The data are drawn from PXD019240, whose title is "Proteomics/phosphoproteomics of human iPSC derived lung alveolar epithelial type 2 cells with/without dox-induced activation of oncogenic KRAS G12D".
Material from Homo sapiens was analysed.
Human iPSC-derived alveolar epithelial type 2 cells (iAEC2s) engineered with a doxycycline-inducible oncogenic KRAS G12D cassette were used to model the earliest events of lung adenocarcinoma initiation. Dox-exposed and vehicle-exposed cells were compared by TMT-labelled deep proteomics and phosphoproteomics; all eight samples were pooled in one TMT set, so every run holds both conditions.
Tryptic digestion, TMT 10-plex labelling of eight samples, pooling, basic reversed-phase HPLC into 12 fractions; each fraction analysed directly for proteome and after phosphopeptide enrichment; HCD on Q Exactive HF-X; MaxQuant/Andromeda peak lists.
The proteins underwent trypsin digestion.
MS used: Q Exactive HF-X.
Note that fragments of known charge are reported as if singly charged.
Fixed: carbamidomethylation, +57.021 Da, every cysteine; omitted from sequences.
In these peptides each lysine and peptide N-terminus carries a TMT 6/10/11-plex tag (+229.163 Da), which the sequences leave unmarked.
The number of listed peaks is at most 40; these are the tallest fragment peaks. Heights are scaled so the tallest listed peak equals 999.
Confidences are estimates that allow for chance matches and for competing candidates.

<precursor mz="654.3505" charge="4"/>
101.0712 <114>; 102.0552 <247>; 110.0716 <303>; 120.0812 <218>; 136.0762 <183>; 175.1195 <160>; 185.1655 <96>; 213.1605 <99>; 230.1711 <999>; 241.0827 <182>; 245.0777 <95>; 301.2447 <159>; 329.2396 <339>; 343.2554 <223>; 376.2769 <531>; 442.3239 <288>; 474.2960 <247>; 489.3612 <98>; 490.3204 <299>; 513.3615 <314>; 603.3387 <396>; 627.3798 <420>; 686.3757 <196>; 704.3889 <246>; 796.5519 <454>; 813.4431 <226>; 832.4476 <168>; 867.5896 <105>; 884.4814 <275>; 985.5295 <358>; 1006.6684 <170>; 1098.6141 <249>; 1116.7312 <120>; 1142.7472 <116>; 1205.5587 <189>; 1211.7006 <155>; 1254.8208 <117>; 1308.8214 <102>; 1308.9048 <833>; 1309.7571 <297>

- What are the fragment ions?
  y1 = 376.2769; y2 = 490.3204; y3 = 627.3798; y5 = 813.4431; y6 = 884.4814; y7 = 985.5295; y8 = 1098.6141; y9 = 1211.7006; b1 = 343.2554; b2 = 474.2960; b3 = 603.3387; b4 = 704.3889; b5 = 832.4476; b8 = 1205.5587; b4-H2O = 686.3757; int. VL-CO = 185.1655; int. VL = 213.1605; int. ED = 245.0777; immonium Q = 101.0712; immonium E = 102.0552; immonium H = 110.0716; whole tag = 230.1711

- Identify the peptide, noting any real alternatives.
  {"LMETQEEDVVLLTAGEHNK": "high, 99%"}

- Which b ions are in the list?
  b1, b2, b3, b4, b5 and b8.

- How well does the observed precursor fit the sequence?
  That is an error of +0.1 ppm, since the calculated m/z is 654.3504.

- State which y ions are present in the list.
  y1, y2, y3, y5, y6, y7, y8 and y9.